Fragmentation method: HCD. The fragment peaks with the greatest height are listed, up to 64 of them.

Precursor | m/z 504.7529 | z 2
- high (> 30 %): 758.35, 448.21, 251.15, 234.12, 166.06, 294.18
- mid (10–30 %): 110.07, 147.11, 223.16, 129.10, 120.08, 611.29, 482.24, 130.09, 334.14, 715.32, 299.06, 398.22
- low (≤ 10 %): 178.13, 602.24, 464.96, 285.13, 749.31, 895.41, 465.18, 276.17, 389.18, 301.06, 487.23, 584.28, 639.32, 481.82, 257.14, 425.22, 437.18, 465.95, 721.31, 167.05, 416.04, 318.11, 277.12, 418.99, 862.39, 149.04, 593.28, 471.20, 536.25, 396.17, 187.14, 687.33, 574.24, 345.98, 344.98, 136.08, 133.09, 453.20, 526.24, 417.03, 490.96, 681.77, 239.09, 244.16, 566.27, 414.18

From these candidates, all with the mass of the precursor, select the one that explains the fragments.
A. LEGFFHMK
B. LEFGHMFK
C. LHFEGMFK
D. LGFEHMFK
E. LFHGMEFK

The answer is C, LHFEGMFK. Matched b and y ions per candidate: 4 for A, 8 for B, 13 for C, 8 for D and 8 for E.

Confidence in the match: high
Fragment annotation: 110.07 imm(H), 120.08 imm(F), 129.10 y1-H2O, 130.09 y1-NH3, 147.11 y1, 223.16 a2, 251.15 b2, 257.14 internal-HF-CO, 276.17 y2-H2O, 277.12 internal-FE, 285.13 internal-HF, 294.18 y2, 318.11 internal-EGM, 334.14 internal-FEG, 396.17 internal-HFE-H2O, 398.22 b3, 414.18 internal-HFE, 425.22 y3, 448.21 y7++, 465.18 internal-FEGM, 471.20 internal-HFEG, 482.24 y4, 566.27 b5-H2O, 584.28 b5, 593.28 y5-H2O, 611.29 y5, 687.33 a6, 715.32 b6, 758.35 y6, 862.39 b7, 895.41 y7